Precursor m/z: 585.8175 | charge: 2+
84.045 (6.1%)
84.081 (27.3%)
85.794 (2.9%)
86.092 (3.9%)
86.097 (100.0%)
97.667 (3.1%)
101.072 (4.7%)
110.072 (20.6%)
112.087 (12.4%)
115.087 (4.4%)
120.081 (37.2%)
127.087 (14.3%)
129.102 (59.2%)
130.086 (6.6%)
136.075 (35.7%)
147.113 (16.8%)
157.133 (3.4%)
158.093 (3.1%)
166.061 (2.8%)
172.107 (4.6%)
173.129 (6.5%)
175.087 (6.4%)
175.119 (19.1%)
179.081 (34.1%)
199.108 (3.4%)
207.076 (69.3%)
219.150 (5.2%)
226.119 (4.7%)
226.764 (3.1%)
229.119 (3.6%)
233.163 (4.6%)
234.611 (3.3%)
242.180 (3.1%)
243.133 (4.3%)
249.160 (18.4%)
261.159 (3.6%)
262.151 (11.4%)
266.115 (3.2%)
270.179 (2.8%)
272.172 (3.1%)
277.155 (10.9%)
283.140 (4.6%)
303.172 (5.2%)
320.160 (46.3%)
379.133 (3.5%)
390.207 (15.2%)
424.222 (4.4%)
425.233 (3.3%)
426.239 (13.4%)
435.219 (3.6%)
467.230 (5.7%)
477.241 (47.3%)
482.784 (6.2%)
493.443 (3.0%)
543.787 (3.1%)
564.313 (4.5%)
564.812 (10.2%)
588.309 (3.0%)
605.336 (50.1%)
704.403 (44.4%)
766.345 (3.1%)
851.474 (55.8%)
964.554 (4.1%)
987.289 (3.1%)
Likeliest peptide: (+43.01)-YIFVKSAGSR [very strong, 99%]
PTMs: carbamylation on the N-terminus | Molecular formula: C53H83N15O15 | Explained intensity: 70% | Cleavages seen: 8 of 9 | Organism: Homo sapiens | Observed mass: 1169.620 Da | Order not fixed by the main ion series: A7-G8
Peak identities: 84.08 -> imm(K-NH3); 86.10 -> imm(L/I); 112.09 -> imm(R-NH3); 120.08 -> imm(F); 136.08 -> imm(Y); 158.09 -> y(1)-NH3; 175.12 -> y(1); 179.08 -> a(1); 207.08 -> b(1); 233.16 -> int IF-CO; 261.16 -> int IF; 262.15 -> y(2); 303.17 -> y(6)++; 320.16 -> b(2); 390.21 -> y(4); 426.24 -> y(8)++; 467.23 -> b(3); 477.24 -> y(5); 482.78 -> y(9)++; 588.31 -> y(6)-NH3; 605.34 -> y(6); 704.40 -> y(7); 851.47 -> y(8); 964.55 -> y(9)

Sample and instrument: The sample originates from Homo sapiens. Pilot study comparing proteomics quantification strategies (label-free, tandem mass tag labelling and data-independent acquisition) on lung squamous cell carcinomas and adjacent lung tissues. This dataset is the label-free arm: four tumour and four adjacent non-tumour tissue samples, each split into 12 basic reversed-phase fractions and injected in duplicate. The sample: material: lung tissue; clinical group: adjacent non-tumor lung; method: label-free LC-MS/MS, Q Exactive, basic reversed-phase fractionation; fraction: bRPLC fraction 03. Cleaved with trypsin. The data were collected using HCD fragmentation.